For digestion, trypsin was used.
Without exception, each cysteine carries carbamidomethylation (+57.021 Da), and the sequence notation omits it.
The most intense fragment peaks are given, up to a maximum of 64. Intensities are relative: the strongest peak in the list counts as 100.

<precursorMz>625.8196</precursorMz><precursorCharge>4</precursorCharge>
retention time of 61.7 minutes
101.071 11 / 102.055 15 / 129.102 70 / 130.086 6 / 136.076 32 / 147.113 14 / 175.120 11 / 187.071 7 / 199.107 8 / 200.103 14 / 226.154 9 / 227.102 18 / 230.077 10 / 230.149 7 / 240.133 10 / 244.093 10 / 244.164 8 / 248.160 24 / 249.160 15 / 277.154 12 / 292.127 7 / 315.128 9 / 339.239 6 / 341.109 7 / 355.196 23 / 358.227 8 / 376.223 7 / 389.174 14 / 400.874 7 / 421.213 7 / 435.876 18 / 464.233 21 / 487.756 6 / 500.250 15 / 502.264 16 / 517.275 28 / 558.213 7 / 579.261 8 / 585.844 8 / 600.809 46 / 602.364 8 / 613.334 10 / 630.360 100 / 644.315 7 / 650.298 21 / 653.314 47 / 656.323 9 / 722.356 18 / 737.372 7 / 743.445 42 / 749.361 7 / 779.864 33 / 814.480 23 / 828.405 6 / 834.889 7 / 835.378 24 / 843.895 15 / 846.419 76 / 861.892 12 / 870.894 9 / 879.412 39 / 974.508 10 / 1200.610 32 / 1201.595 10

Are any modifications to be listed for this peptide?
Negative.

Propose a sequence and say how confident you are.
KPYQLIAQDNEPEKPVADSETK
Est. probability: 0.99
Next best: n/a

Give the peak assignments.
101.071 -> Imm-Q, 102.055 -> Imm-E, 129.102 -> y1-H2O, 130.086 -> y1-NH3, 136.076 -> Imm-Y, 147.113 -> y1, 187.071 -> AD internal, 199.107 -> EP-CO internal, 200.103 -> AQ internal, 226.154 -> b2, 227.102 -> EP internal, 230.077 -> DN internal, 230.149 -> y2-H2O, 244.093 -> QD internal, 248.160 -> y2, 292.127 -> YQ internal, 315.128 -> AQD internal, 355.196 -> PEK internal, 400.874 -> y11³⁺, 464.233 -> y4, 487.756 -> y9²⁺, 500.250 -> b4-NH3, 502.264 -> PYQL internal, 517.275 -> b4, 579.261 -> y5, 600.809 -> y11²⁺, 602.364 -> a5, 613.334 -> b5-NH3, 630.360 -> b5, 650.298 -> y6, 656.323 -> y12-H2O²⁺, 722.356 -> y13²⁺, 743.445 -> b6, 749.361 -> y7, 779.864 -> y14²⁺, 814.480 -> b7, 828.405 -> y8-H2O, 834.889 -> y15-H2O²⁺, 835.378 -> y15-NH3²⁺, 843.895 -> y15²⁺, 846.419 -> y8, 870.894 -> y16-NH3²⁺, 879.412 -> y16²⁺, 974.508 -> y9, 1200.610 -> y11

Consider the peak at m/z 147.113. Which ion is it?
The identity of the m/z 147.113 peak is y1: the last residue (K), charge 1+.

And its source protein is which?
Excitatory amino acid transporter 1 (Slc1a3, P56564), residues 521 to 542.